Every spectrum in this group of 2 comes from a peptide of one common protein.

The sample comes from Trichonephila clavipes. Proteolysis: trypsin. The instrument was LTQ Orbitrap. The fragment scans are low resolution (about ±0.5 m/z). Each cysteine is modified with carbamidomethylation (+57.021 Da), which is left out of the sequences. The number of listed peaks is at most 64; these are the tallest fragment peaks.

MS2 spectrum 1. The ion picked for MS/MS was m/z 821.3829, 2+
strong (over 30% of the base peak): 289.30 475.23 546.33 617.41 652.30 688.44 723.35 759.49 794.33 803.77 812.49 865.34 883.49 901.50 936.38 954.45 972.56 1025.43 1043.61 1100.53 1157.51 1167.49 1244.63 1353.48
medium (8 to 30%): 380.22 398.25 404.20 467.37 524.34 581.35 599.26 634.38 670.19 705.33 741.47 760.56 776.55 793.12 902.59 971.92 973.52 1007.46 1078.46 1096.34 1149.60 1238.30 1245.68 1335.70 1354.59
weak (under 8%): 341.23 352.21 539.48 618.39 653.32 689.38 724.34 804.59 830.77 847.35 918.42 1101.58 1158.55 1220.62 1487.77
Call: GPGGESGGAAAAAAAAADGGR (confidence 99%)
Fragment assignments:
- 289.30: y3
- 380.22: b5-H2O
- 398.25: b5
- 404.20: y4
- 467.37: b6-H2O
- 475.23: y5
- 524.34: b7-H2O
- 546.33: y6
- 581.35: b8-H2O
- 599.26: b8
- 617.41: y7
- 618.39: y7 M+1
- 652.30: b9-H2O
- 653.32: b9-H2O M+1
- 670.19: b9
- 688.44: y8
- 689.38: y8 M+1
- 723.35: b10-H2O
- 724.34: b10-H2O M+1
- 741.47: b10 or y9-H2O
- 759.49: y9
- 760.56: y9 M+1
- 793.12: y20^2
- 794.33: b11-H2O
- 865.34: b12-H2O
- 883.49: b12
- 901.50: y11
- 902.59: y11 M+1
- 936.38: b13-H2O
- 954.45: b13
- 972.56: y12
- 973.52: y12 M+1
- 1007.46: b14-H2O
- 1025.43: b14
- 1043.61: y13
- 1078.46: b15-H2O
- 1096.34: b15
- 1100.53: y14
- 1101.58: y14 M+1
- 1149.60: b16-H2O
- 1157.51: y15
- 1158.55: y15 M+1
- 1167.49: b16
- 1220.62: b17-H2O
- 1244.63: y16
- 1245.68: y16 M+1
- 1335.70: b18-H2O
- 1353.48: b18
- 1354.59: b18 M+1
- 1487.77: y19

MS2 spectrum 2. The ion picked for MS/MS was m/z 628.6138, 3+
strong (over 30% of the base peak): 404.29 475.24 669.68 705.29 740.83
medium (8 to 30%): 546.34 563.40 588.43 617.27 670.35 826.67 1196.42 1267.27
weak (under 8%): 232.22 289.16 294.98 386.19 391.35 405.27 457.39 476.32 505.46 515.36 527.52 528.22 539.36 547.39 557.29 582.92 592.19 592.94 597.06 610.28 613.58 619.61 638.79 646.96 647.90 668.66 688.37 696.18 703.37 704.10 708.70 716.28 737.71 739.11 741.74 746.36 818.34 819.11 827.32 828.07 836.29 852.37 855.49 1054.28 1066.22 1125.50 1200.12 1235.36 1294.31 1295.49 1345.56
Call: GGYGGFGGGSDAAAAAAAADGGR (confidence 99%)
Fragment assignments:
- 232.22: y2
- 289.16: y3
- 386.19: y4-H2O
- 404.29: y4
- 405.27: y4 M+1
- 475.24: y5
- 476.32: y5 M+1
- 546.34: y6
- 547.39: y6 M+1
- 563.40: b14^2
- 617.27: y7
- 669.68: b17^2
- 688.37: y8
- 705.29: b18^2
- 740.83: b19^2
- 826.67: b21^2
- 855.49: b22^2
- 1054.28: b13
- 1125.50: b14
- 1196.42: b15
- 1267.27: b16
- 1345.56: y17

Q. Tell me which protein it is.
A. Major ampullate spidroin 3B variant 1 (MaSp3B1, A0A8X6WL15).